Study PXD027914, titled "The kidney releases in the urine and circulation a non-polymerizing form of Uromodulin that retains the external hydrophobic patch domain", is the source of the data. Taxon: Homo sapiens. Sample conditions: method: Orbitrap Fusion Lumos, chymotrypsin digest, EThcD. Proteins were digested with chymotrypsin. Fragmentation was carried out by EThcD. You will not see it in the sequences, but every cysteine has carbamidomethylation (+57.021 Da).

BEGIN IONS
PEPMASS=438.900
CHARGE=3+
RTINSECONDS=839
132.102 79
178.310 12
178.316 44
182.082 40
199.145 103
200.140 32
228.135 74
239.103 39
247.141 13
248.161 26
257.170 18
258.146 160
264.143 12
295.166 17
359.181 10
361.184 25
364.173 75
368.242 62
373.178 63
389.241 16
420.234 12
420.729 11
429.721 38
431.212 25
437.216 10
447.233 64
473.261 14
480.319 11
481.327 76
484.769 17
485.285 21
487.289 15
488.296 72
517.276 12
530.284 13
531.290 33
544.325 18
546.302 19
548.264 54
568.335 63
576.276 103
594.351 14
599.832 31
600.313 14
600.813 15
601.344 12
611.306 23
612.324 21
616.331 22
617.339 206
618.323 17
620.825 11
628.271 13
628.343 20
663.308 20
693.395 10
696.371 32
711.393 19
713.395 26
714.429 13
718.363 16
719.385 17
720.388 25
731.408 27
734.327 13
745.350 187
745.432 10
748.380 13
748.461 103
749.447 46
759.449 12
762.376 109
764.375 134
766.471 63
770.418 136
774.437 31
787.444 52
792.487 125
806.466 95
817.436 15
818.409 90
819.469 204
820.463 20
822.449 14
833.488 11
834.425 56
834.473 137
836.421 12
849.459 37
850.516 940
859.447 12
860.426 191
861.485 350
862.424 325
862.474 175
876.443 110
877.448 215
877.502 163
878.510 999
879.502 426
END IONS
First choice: DRIAHTKETML
Assignment confidence: good, 85%
Elemental formula: C55H95N17O18S | Calculated monoisotopic mass: 1313.6762 Da | Matched intensity: 2% | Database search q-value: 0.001 | From protein: Beta-1,4-galactosyltransferase 1 (B4GALT1, P15291) | Observed mass: 1313.678 Da
Peaks accounted for: 132.102 y1; 484.769 c8^2+; 600.813 c10^2+; 711.393 c6